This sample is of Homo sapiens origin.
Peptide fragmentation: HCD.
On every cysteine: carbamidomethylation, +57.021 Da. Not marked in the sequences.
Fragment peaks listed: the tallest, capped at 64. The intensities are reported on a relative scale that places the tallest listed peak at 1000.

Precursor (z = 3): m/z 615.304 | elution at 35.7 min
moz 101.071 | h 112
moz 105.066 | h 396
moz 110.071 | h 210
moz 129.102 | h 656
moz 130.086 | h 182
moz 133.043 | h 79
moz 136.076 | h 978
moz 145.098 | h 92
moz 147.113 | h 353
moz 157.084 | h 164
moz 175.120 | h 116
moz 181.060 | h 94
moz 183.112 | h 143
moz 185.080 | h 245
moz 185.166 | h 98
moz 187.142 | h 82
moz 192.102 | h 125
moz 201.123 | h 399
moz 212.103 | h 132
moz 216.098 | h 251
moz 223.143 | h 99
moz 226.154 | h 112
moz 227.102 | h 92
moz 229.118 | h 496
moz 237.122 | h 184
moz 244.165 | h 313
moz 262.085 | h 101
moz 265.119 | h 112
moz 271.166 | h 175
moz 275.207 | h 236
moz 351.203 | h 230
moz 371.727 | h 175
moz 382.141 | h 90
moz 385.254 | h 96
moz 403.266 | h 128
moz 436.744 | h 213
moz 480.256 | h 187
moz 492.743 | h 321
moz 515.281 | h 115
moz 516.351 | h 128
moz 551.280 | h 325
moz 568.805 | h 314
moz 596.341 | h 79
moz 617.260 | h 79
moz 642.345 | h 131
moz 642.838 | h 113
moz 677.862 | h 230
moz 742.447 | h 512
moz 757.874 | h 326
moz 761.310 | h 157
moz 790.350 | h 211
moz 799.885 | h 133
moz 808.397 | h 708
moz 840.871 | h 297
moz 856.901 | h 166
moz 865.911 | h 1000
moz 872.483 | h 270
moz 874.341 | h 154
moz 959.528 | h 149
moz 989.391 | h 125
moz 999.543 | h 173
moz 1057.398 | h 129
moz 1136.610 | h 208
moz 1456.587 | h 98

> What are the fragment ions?
y1 +K at 147.11; y2 +K at 275.21; y3 +Q at 403.27; y4 +L at 516.35; y6 +PE at 742.45; y6 2+ at 371.73; y8 +EQ at 999.54; y9 +H at 1136.61; y9 2+ at 568.81; y10 2+ +F at 642.35; y11 2+ +A at 677.86; y12 2+ +C at 757.87; y13 2+ +T at 808.40; y14 2+ +D at 865.91; b2 +LD at 229.12; y1-H2O at 129.10; y1-NH3 at 130.09; y3-H2O at 385.25; y13-NH3 2+ at 799.89; y14-H2O 2+ at 856.90; a2 at 201.12; int PE at 227.10; int TC at 262.09; int PELQK at 596.34; imm(Q) at 101.07; imm(H) at 110.07; imm(C(cam)) at 133.04

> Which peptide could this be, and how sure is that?
LDTCAFHEQPELQKK, probability 99%